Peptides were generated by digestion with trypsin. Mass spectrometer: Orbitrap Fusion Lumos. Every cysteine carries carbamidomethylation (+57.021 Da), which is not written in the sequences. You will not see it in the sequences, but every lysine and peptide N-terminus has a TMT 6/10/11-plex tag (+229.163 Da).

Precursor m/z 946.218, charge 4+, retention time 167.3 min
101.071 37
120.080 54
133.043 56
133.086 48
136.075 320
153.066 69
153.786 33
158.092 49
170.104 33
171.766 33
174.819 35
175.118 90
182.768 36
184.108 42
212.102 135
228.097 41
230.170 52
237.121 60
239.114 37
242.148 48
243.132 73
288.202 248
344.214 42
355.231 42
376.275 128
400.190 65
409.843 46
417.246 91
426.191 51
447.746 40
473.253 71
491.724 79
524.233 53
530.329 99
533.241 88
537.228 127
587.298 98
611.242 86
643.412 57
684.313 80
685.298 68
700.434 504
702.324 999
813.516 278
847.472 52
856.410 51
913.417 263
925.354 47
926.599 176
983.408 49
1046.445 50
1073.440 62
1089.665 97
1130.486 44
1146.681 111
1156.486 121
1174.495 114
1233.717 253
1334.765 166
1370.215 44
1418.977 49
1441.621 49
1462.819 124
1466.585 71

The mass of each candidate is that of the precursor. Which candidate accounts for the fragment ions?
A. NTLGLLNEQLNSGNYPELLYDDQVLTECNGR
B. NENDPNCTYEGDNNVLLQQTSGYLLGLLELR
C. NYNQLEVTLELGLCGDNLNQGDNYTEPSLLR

B; NENDPNCTYEGDNNVLLQQTSGYLLGLLELR.

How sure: near certain, 99%
Peaks accounted for:
y1 175.118
y2 288.202
y3 417.246
y4 530.329
y5 643.412
y6 700.434
y7 813.516
y8 926.599
y9 1089.665
y10 1146.681
y11 1233.717
y12 1334.765
y13 1462.819
b1 344.214
b2 473.253
b3 587.298
b4 702.324
b6 913.417
b7 1073.440
b8 1174.495
y1-NH3 158.092
b4-H2O 684.313
b4-NH3 685.298
b8-H2O 1156.486
int. PN-CO 184.108
int. PN 212.102
int. LQ 242.148
int. LE 243.132
int. LLQ 355.231
imm Q 101.071
imm C(cam) 133.043
imm Y 136.075
intact tag 230.170